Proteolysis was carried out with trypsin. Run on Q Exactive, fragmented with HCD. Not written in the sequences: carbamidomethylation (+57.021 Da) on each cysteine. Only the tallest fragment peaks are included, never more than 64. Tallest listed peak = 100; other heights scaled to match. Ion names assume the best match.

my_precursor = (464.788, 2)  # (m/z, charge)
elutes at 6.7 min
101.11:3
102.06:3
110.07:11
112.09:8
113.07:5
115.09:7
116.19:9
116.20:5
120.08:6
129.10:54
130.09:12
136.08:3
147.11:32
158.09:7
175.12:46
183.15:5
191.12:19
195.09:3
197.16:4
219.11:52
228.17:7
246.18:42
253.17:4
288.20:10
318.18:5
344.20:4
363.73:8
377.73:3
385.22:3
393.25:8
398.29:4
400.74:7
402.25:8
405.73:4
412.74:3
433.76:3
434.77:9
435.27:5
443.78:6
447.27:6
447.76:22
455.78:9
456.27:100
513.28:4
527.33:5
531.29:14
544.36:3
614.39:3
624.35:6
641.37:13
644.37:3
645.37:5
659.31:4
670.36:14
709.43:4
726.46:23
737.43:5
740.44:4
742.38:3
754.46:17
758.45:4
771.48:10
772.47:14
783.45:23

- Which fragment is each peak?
  175.12 y1, 288.20 y2, 402.25 y3, 531.29 y4, 344.20 y5 2+, 400.74 y6 2+, 398.29 b3, 527.33 b4, 641.37 b5, 754.46 b6, 377.73 b6 2+, 158.09 y1-NH3, 385.22 y3-NH3, 513.28 y4-H2O, 670.36 y5-NH3, 783.45 y6-NH3, 624.35 b5-NH3, 737.43 b6-NH3, 101.11 a1, 726.46 a6, 455.78 p-H2O 2+, 456.27 p-NH3 2+, 102.06 immonium E, 112.09 immonium R-NH3

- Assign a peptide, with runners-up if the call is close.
  1) KLRENLR | very high

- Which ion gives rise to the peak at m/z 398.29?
  m/z 398.29 is labelled b3, which refers to the first 3 residues (KLR), charge 1+.

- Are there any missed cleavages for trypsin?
  2, located after K1 and R3.

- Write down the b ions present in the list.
  b3, b4, b5 and b6.